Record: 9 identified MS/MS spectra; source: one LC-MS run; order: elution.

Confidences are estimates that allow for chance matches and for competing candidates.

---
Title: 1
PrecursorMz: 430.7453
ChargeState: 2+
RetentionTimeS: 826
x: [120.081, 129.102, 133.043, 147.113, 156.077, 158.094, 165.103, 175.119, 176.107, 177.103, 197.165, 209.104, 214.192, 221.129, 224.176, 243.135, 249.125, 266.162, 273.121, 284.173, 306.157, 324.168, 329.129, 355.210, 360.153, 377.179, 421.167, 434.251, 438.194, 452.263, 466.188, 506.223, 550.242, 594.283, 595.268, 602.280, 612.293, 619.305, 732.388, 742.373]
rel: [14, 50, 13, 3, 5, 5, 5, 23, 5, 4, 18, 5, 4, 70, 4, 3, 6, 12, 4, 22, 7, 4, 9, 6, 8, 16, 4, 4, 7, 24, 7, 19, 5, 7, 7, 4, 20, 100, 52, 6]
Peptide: KILESDR (confidence 0.99)
Marked peaks: y1+ at 175.119 | y3+ at 377.179 | y4+ at 506.223 | y5+ at 619.305 | y6+ at 732.388 | y1-NH3+ at 158.094 | y2-NH3+ at 273.121 | y3-NH3+ at 360.153 | y5-NH3+ at 602.280 | b2-H2O+ at 224.176 | a2+ at 214.192 | int. LE at 243.135

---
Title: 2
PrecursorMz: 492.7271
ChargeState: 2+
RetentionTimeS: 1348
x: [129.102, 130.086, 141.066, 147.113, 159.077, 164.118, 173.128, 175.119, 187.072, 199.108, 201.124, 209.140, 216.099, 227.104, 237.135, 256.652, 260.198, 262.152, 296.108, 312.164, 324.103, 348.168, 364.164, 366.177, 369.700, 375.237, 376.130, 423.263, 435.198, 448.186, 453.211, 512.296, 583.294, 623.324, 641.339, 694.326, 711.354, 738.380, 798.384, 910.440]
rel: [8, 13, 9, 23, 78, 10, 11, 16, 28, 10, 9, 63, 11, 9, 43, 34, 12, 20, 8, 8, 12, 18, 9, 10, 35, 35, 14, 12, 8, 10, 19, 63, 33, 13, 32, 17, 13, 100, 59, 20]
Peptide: DASQC[+57.0215]YIK (confidence 0.99)
Marked peaks: y1+ at 147.113 | y2+ at 260.198 | y3+ at 423.263 | y4+ at 583.294 | y5+ at 711.354 | y6+ at 798.384 | b2+ at 187.072 | y1-H2O+ at 129.102 | y1-NH3+ at 130.086 | y5-NH3+ at 694.326 | a2+ at 159.077 | int. SQC[+57.0215] at 376.130
Likely interfering peptide: HVESIGDPEHISR [z=3] - y1+ at 175.119 | b2+ at 237.135 | y2+ at 262.152 | b3+ at 366.177 | y3+ at 375.237 | b4+ at 453.211 | y4+ at 512.296 | y5+ at 641.339 | y8+ at 910.440

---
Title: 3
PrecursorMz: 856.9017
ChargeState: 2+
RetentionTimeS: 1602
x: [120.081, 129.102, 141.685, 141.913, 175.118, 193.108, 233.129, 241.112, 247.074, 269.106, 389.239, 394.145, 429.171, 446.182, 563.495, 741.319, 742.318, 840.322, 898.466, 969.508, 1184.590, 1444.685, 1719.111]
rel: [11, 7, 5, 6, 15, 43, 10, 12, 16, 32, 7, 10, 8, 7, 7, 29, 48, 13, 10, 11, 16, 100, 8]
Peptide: HMPYTNAMVHEVQR (confidence 0.90)
Marked peaks: y1+ at 175.118 | y7+ at 898.466 | y8+ at 969.508 | y10+ at 1184.590 | y12+ at 1444.685 | b2+ at 269.106 | a2+ at 241.112

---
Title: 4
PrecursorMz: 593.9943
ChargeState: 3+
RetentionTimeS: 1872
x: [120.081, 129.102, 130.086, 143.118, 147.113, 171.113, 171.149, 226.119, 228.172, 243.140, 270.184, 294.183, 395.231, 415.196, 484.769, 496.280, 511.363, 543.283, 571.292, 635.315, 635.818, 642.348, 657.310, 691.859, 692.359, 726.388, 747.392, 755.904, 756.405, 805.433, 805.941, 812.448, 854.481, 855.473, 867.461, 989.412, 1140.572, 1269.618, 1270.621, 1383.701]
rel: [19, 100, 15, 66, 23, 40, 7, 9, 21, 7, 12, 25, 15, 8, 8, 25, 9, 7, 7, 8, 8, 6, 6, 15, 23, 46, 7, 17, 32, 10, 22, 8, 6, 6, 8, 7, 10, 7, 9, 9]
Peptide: AVVKLEGDNKMVTTFK (confidence 0.99)
Marked peaks: y1+ at 147.113 | y2+ at 294.183 | y3+ at 395.231 | y4+ at 496.280 | y6+ at 726.388 | y7+ at 854.481 | y8++ at 484.769 | y10+ at 1140.572 | y11+ at 1269.618 | y11++ at 635.315 | y12++ at 691.859 | y13++ at 755.904 | y14++ at 805.433 | b2+ at 171.113 | b3+ at 270.184 | b5+ at 511.363 | b8+ at 812.448 | y1-H2O+ at 129.102 | y1-NH3+ at 130.086 | y13-NH3++ at 747.392 | a2+ at 143.118 | int. VK at 228.172 | int. GDNK at 415.196 | F immonium at 120.081 | y11++ isotope at 635.818 | y12++ isotope at 692.359 | y11+ isotope at 1270.621

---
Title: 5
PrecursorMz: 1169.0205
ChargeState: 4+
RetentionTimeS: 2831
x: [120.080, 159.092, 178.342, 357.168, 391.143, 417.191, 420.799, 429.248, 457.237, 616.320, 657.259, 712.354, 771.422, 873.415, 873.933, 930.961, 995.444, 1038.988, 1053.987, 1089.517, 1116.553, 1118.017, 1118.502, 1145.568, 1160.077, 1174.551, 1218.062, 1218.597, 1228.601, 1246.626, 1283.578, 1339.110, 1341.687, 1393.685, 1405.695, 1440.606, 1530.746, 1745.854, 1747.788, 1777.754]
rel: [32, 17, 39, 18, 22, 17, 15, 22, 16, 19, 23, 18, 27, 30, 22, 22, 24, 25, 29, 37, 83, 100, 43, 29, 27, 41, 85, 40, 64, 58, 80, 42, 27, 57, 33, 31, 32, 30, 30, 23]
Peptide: FTC[+57.0215]TFTYASQGGTNEQWQMSLGTSEDSQHFTC[+57.0215]TIWRPQGK (confidence 0.90)
Marked peaks: y4+ at 429.248 | y6+ at 771.422 | y9+ at 1145.568 | y10+ at 1246.626 | y11+ at 1393.685 | y12+ at 1530.746 | y14+ at 1745.854 | y14++ at 873.415 | y15++ at 930.961 | y16++ at 995.444 | y17++ at 1038.988 | y18++ at 1089.517 | y19++ at 1118.017 | y20++ at 1174.551 | y21++ at 1218.062 | y22++ at 1283.578 | b5+ at 657.259 | y10-H2O+ at 1228.601 | y23-NH3++ at 1339.110 | b3-H2O+ at 391.143 | F immonium at 120.080 | W immonium at 159.092

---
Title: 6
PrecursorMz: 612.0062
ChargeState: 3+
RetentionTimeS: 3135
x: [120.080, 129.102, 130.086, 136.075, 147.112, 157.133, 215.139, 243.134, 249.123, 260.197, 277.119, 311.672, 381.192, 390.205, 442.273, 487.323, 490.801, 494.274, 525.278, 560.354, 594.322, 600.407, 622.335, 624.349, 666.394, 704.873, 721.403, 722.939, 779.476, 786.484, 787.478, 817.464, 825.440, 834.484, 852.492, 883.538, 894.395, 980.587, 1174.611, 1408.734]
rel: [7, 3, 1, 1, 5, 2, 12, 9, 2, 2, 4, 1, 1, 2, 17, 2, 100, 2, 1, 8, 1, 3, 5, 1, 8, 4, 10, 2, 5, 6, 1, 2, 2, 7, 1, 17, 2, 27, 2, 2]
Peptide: LAGALPHEDLPFWLVR (confidence 0.90)
Marked peaks: y6+ at 817.464 | y9+ at 1174.611 | y11+ at 1408.734 | y11++ at 704.873 | y14++ at 825.440 | b12-H2O++ at 622.335 | a2+ at 157.133 | F immonium at 120.080

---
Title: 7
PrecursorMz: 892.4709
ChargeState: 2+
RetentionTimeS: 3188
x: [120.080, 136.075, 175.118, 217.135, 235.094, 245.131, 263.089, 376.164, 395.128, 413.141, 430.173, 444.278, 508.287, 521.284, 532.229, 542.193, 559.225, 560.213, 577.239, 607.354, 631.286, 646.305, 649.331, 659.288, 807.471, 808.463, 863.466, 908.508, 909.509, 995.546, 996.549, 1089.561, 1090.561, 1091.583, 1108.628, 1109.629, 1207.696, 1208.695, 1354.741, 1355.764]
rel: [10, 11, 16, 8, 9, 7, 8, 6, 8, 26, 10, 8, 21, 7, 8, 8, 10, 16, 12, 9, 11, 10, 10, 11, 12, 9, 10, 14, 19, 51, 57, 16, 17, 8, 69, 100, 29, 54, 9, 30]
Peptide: SGGGGNFVLSTSLVGYLR (confidence 0.99)
Marked peaks: y1+ at 175.118 | y4+ at 508.287 | y5+ at 607.354 | y7+ at 807.471 | y8+ at 908.508 | y9+ at 995.546 | y10+ at 1108.628 | y11+ at 1207.696 | b6+ at 430.173 | b7+ at 577.239 | b6-NH3+ at 413.141 | b7-H2O+ at 559.225 | b7-NH3+ at 560.213 | b8-NH3+ at 659.288 | F immonium at 120.080 | Y immonium at 136.075 | y9+ isotope at 996.549

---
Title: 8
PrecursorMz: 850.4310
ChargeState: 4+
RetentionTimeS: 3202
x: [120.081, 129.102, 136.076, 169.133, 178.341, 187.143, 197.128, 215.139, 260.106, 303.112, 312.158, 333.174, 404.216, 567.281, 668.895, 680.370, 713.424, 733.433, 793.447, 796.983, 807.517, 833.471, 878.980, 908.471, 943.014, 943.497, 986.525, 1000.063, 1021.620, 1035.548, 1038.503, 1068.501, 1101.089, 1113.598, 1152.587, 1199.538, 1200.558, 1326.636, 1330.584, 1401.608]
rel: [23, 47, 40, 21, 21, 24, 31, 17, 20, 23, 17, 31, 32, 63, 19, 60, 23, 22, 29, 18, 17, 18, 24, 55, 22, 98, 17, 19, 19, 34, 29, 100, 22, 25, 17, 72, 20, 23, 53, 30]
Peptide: VKKPVIAAVNGYALGGGC[+57.0215]ELAMMC[+57.0215]DIIYAGEK (confidence 0.90)
Marked peaks: y3+ at 333.174 | y4+ at 404.216 | y5+ at 567.281 | y6+ at 680.370 | y7+ at 793.447 | y8+ at 908.471 | y9+ at 1068.501 | y10+ at 1199.538 | y11+ at 1330.584 | y12+ at 1401.608 | b19++ at 943.014 | y1-H2O+ at 129.102 | int. PV-CO at 169.133 | int. PV at 197.128 | Y immonium at 136.076

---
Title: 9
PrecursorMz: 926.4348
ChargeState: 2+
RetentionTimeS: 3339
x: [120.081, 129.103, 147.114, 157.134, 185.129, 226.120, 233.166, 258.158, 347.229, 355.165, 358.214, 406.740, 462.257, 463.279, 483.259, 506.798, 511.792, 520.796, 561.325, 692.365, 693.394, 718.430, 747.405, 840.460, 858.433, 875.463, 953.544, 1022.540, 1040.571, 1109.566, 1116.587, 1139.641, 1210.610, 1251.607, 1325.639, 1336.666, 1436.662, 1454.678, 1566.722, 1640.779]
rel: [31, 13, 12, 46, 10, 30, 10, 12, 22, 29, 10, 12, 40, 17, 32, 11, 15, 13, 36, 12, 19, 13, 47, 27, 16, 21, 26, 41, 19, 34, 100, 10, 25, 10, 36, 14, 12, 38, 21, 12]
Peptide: VWDDGYPWDMVVLTR (confidence 0.90)
Marked peaks: y6+ at 718.430 | y9+ at 1116.587 | y11+ at 1336.666 | y13+ at 1566.722 | a2+ at 258.158

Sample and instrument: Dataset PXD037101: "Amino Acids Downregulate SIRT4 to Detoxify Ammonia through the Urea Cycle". The sample originates from Mus musculus. The study asks how amino acids regulate ammonia removal and shows that SIRT4 removes lysine carbamylation from ornithine transcarbamylase (OTC K307) to inactivate it. These two runs are carbamyl-lysine-enriched peptide analyses of mouse liver, used to screen for carbamylated proteins. Recorded for this sample: material: liver; extract: carbamyl-lysine peptide immunoenrichment. Proteins were subjected to digestion with trypsin. MS/MS on Orbitrap Fusion Lumos, fragmentation by HCD.